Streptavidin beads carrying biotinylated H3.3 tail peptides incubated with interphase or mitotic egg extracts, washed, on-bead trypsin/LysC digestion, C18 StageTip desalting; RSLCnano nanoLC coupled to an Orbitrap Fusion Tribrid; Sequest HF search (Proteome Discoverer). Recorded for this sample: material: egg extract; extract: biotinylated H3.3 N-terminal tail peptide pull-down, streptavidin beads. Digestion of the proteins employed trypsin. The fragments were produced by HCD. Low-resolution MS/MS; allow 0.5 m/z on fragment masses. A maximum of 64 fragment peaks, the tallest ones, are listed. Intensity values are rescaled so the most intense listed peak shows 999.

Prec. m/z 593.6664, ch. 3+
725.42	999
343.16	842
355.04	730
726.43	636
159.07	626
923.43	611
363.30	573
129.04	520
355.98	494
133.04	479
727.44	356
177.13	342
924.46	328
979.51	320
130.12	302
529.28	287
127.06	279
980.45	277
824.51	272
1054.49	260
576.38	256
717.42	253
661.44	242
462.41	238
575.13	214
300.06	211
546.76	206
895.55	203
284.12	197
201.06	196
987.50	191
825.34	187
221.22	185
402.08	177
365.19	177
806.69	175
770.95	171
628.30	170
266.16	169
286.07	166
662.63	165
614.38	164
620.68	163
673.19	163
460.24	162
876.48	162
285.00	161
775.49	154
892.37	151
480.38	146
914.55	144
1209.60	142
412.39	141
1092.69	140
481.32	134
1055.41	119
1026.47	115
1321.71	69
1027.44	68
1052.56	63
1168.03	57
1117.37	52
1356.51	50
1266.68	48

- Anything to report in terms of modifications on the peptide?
  None to report.

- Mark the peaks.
  343.16 y3 +PVK
529.28 y5 +SV
628.30 y6 +V
725.42 y7 +P
363.30 y7(2+)
1321.71 y12
661.44 y12(2+)
775.49 y14(2+) +DL
614.38 b6
824.51 b8 +PL
923.43 b9 +V
462.41 b9(2+)
1054.49 b10 +M
576.38 b11(2+) +P
129.04 y1-H2O
825.34 b8 13C
924.46 b9 13C
1055.41 b10 13C

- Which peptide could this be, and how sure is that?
  GDGDLRPLVMPVSVPVK, probability 0.99